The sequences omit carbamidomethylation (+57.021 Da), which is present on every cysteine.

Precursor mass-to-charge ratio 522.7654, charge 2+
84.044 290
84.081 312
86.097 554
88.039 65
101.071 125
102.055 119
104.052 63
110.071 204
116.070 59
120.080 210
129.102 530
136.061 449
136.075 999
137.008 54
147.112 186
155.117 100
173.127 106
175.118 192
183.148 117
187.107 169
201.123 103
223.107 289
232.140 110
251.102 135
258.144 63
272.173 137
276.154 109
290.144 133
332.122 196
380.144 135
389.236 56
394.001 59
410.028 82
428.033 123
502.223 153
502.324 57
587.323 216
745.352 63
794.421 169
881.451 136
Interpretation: YSYEIIEK, probability 99%
Precursor mass error: -1.2 ppm; Share of listed intensity explained: 56%; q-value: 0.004; Neutral mass: 1043.516 Da; Cleavage: one end was not made by the enzyme; Stretches of unproven order: Y3-E4
Peak annotations: 136.08 imm Y | 86.10 imm L/I | 129.10 y1-H2O | 84.08 imm K-NH3 | 84.04 imm E-H2O | 223.11 a2 | 147.11 y1 | 794.42 y6 | 881.45 y7 | 380.14 internal-SYE | 251.10 b2 | 102.06 imm E | 276.15 y2 | 258.14 y2-H2O | 502.32 y4 | 389.24 y3

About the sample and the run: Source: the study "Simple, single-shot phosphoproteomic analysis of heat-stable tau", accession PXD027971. The study's record names Macaca mulatta and Rattus norvegicus. Sample details: material: dorsolateral prefrontal cortex; time: 25.3 years of age; age group: aged; extract: heat-stable fraction, TiO2 phosphopeptide enrichment. Cleavage enzyme: trypsin. Acquisition instrument: Q Exactive.